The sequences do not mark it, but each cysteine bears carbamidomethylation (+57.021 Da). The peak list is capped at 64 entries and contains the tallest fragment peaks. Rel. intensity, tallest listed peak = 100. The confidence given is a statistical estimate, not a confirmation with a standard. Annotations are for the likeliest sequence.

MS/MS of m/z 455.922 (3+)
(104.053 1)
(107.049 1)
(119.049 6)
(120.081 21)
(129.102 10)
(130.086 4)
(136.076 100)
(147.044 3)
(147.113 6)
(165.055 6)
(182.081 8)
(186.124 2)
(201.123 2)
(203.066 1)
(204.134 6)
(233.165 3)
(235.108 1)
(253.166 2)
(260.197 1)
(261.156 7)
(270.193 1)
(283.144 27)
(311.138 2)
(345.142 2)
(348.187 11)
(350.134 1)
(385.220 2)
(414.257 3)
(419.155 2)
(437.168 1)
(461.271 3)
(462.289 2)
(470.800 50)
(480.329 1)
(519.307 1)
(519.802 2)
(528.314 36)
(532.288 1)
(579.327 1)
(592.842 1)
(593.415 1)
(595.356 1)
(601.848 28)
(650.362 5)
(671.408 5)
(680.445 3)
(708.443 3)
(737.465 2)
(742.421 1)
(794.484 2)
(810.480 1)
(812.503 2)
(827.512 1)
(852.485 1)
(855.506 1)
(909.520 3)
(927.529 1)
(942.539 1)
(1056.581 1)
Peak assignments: 147.113: y1 +K | 204.134: y2 +G | 261.156: y3 +G | 348.187: y4 +S | 461.271: y5 +I | 671.408: y7 +PI | 827.512: y8 +R | 414.257: y8^2 | 470.800: y9^2 +I | 528.314: y10^2 +D | 601.848: y11^2 +F | 311.138: b2 +YF | 129.102: y1-H2O | 130.086: y1-NH3 | 186.124: y2-H2O | 810.480: y8-NH3 | 462.289: y9-NH3^2 | 519.307: y10-H2O^2 | 519.802: y10-NH3^2 | 592.842: y11-H2O^2 | 283.144: a2 | 201.123: int IS | 270.193: int IR | 385.220: int DIR | 480.329: int IRPI | 532.288: int FDIR | 120.081: imm(F) | 136.076: imm(Y)
Putative peptide: YFDIRPIISGGK (confident)
Formula: C64H100N16O17 | Calculated mass: 1364.7452 Da | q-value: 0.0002 | Neutral mass: 1364.744 Da | Stretches of unproven order: P6-I7

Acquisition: Sample details: material: salivary glands (mature females); extract: soluble protein, trypsin digest. Proteins were subjected to digestion with trypsin. MS used: Q Exactive Plus.